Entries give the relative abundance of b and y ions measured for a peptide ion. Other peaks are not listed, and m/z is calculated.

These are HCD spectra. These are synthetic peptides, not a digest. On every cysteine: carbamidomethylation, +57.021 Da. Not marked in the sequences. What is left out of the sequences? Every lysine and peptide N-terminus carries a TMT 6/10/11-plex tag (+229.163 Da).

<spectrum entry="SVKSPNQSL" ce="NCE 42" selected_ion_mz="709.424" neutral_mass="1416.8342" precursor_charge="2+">
<mz>132.102 219.134 317.202 347.193 416.271 430.784 479.310 536.332 558.288 600.361 643.877 645.320 773.529 860.561 1002.578 1071.656 1101.646</mz>
<I>0.13 0.11 0.84 0.06 0.57 0.83 0.05 1.00 0.17 0.63 0.21 0.07 0.22 0.12 0.12 0.11 0.07</I>
<label>"y1" "y2" "b1" "y3" "b2" "b4²⁺" "b5²⁺" "b6²⁺" "y5" "b7²⁺" "b8²⁺" "y6" "b3" "b4" "y7" "b6" "y8"</label>
</spectrum>

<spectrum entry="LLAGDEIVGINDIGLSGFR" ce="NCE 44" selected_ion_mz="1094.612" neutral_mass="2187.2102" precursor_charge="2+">
<mz>175.119 322.187 343.254 379.209 456.338 466.241 527.375 579.325 584.397 636.346 699.424 749.430 828.466 864.457 941.551 978.500 1040.619 1091.584 1097.640 1148.606 1247.674 1360.758 1439.794 1489.801 1661.849 1732.886 1845.970</mz>
<I>0.30 0.04 1.00 0.08 0.49 0.10 0.18 0.03 0.08 0.13 0.56 0.71 0.56 0.06 0.21 0.04 0.07 0.02 0.09 0.08 0.06 0.04 0.01 0.09 0.02 0.02 0.02</I>
<label>"y1" "y2" "b1" "y3" "b2" "y4" "b3" "y5" "b4" "y6" "b5" "y7" "b6" "y8" "b7" "y9" "b8" "y10" "b9" "y11" "y12" "y13" "b12" "y14" "y16" "y17" "y18"</label>
</spectrum>

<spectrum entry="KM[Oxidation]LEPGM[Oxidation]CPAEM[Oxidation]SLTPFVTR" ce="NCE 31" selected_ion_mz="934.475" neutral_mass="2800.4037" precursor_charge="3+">
<mz>175.119 276.167 294.218 360.706 367.735 375.235 424.277 488.799 522.303 537.325 565.836 587.428 619.356 639.354 682.848 719.369 720.404 734.464 762.863 767.895 803.414 833.488 847.548 867.935 920.520 941.453 976.590 984.969 1041.511 1067.555 1092.035 1130.664 1196.598 1263.630 1267.635 1277.700 1314.153 1364.688 1437.730 1524.719 1728.775 1825.828</mz>
<I>0.15 0.16 0.05 0.01 0.04 0.08 0.07 1.00 0.03 0.09 0.14 0.09 0.89 0.27 0.49 0.52 0.47 0.03 0.14 0.02 0.25 0.28 0.07 0.31 0.55 0.07 0.76 0.07 0.05 0.29 0.09 0.06 0.21 0.02 0.11 0.09 0.02 0.51 0.07 0.10 0.02 0.06</I>
<label>"y1" "y2" "b1²⁺" "y6²⁺" "b2²⁺" "y3" "b3²⁺" "b4²⁺" "y4" "b5²⁺" "b6²⁺" "b1" "y5" "b7²⁺" "y12²⁺" "b8²⁺" "y6" "b2" "y13²⁺" "b9²⁺" "b10²⁺" "y7" "b3" "b11²⁺" "y8" "b12²⁺" "b4" "b13²⁺" "b14²⁺" "y9" "b15²⁺" "b6" "y10" "b18²⁺" "y11" "b7" "b19²⁺" "y12" "b8" "y13" "y15" "y16"</label>
</spectrum>

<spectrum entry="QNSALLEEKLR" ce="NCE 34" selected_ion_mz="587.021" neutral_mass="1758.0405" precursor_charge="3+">
<mz>175.119 288.203 323.234 358.229 387.755 452.277 508.819 559.304 565.361 600.879 630.341 644.395 701.417 736.430 743.425 774.503 792.972 856.509 903.546 985.552 1016.630 1129.714</mz>
<I>1.00 0.12 0.56 0.41 0.74 0.18 0.15 0.32 0.15 0.12 0.94 0.38 0.53 0.56 0.82 0.15 0.85 0.24 0.21 0.24 0.09 0.09</I>
<label>"y1" "y2" "y3²⁺" "b1" "y4²⁺" "y5²⁺" "y6²⁺" "b3" "y7²⁺" "y8²⁺" "b4" "y9²⁺" "y10²⁺" "b9²⁺" "b5" "y4" "b10²⁺" "b6" "y5" "b7" "y6" "y7"</label>
</spectrum>

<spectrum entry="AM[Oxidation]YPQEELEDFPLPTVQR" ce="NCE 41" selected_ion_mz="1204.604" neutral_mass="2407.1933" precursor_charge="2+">
<mz>175.119 301.207 303.178 402.246 448.243 503.294 600.346 611.306 713.430 810.483 836.417 957.552 965.460 1072.579 1094.503 1201.621 1314.705 1443.748 1797.902</mz>
<I>0.30 0.83 0.07 0.07 0.34 0.04 0.35 0.13 0.04 0.30 0.04 1.00 0.02 0.08 0.04 0.04 0.06 0.03 0.03</I>
<label>"y1" "b1" "y2" "y3" "b2" "y4" "y5" "b3" "y6" "y7" "b5" "y8" "b6" "y9" "b7" "y10" "y11" "y12" "y15"</label>
</spectrum>

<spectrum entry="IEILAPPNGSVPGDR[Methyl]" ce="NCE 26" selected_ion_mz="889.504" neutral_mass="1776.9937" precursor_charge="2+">
<mz>189.135 343.254 458.236 472.297 505.257 585.381 698.465 701.358 769.502 912.453 1009.506 1080.543 1193.627 1306.711 1320.772 1435.754 1589.874</mz>
<I>0.29 0.17 0.14 0.21 0.07 0.27 0.37 0.02 1.00 0.06 0.83 0.24 0.15 0.07 0.06 0.10 0.05</I>
<label>"y1" "b1" "y4" "b2" "y10²⁺" "b3" "b4" "y7" "b5" "y9" "y10" "y11" "y12" "y13" "b11" "y14" "b14"</label>
</spectrum>

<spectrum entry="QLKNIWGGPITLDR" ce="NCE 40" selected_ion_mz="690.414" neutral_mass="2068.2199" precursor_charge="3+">
<mz>175.119 290.146 358.229 403.230 414.789 471.313 471.810 504.278 528.352 617.362 621.392 649.903 678.414 714.414 726.940 771.436 783.482 799.964 828.457 834.006 856.506 942.614 948.061 1014.537 1055.698 1127.621 1241.664</mz>
<I>1.00 0.08 0.39 0.07 0.17 0.18 0.71 0.09 0.33 0.06 0.10 0.16 0.59 0.12 0.04 0.13 0.18 0.05 0.47 0.03 0.09 0.13 0.14 0.44 0.05 0.11 0.12</I>
<label>"y1" "y2" "b1" "y3" "b3²⁺" "b2" "b4²⁺" "y4" "b5²⁺" "y5" "b6²⁺" "b7²⁺" "b8²⁺" "y6" "b9²⁺" "y7" "b10²⁺" "y12²⁺" "y8" "b11²⁺" "y13²⁺" "b4" "b13²⁺" "y9" "b5" "y10" "y11"</label>
</spectrum>

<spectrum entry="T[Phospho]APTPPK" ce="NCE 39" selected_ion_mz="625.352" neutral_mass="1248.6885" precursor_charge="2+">
<mz>376.276 384.744 411.184 473.328 482.221 570.381 671.429 680.322 768.482 839.519</mz>
<I>0.35 0.02 0.19 0.18 0.06 1.00 0.09 0.02 0.24 0.13</I>
<label>"y1" "y5²⁺" "b1" "y2" "b2" "y3" "y4" "b4" "y5" "y6"</label>
</spectrum>

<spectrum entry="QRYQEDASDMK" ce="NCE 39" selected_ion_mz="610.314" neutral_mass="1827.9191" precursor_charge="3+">
<mz>257.669 339.200 358.229 376.276 403.230 467.751 507.316 514.330 525.264 560.783 604.299 622.343 661.812 677.393 709.375 727.333 736.356 780.412 895.439 934.494 1049.521 1322.617</mz>
<I>0.10 0.04 0.06 0.27 0.04 0.11 0.56 0.02 1.00 0.10 0.18 0.19 0.56 0.04 0.21 0.03 0.09 0.29 0.10 0.02 0.07 0.06</I>
<label>"b2²⁺" "b3²⁺" "b1" "y1" "b4²⁺" "b5²⁺" "y2" "b2" "b6²⁺" "b7²⁺" "b8²⁺" "y3" "b9²⁺" "b3" "y4" "b10²⁺" "y10²⁺" "y5" "y6" "b5" "b6" "b9"</label>
</spectrum>

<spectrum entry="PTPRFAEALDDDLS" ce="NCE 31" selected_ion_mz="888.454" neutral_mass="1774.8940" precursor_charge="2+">
<mz>219.134 428.271 514.790 550.309 606.851 664.364 721.878 779.391 835.933 1028.573 1099.610 1212.694 1348.638</mz>
<I>0.02 0.04 0.07 0.03 0.05 0.33 0.30 1.00 0.27 0.01 0.01 0.01 0.01</I>
<label>"y2" "b2" "b7²⁺" "b8²⁺" "b9²⁺" "b10²⁺" "b11²⁺" "b12²⁺" "b13²⁺" "b7" "b8" "b9" "y12"</label>
</spectrum>

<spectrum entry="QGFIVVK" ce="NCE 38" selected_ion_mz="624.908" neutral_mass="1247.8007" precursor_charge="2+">
<mz>358.229 376.276 415.250 475.344 562.319 574.413 675.403 687.497 774.471 834.565 873.540 891.586</mz>
<I>0.77 1.00 0.40 0.70 0.73 0.52 0.52 0.21 0.30 0.04 0.12 0.17</I>
<label>"b1" "y1" "b2" "y2" "b3" "y3" "b4" "y4" "b5" "y5" "b6" "y6"</label>
</spectrum>

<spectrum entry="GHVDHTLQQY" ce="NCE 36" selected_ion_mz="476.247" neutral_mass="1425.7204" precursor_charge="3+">
<mz>182.081 212.629 287.192 319.677 388.206 424.251 438.730 495.272 523.319 559.301 638.346 775.405 876.453 989.537</mz>
<I>0.38 0.05 0.05 0.12 0.97 0.34 0.81 0.17 0.28 0.16 1.00 0.10 0.03 0.02</I>
<label>"y1" "b2²⁺" "b1" "b4²⁺" "b5²⁺" "b2" "b6²⁺" "b7²⁺" "b3" "b8²⁺" "b4" "b5" "b6" "b7"</label>
</spectrum>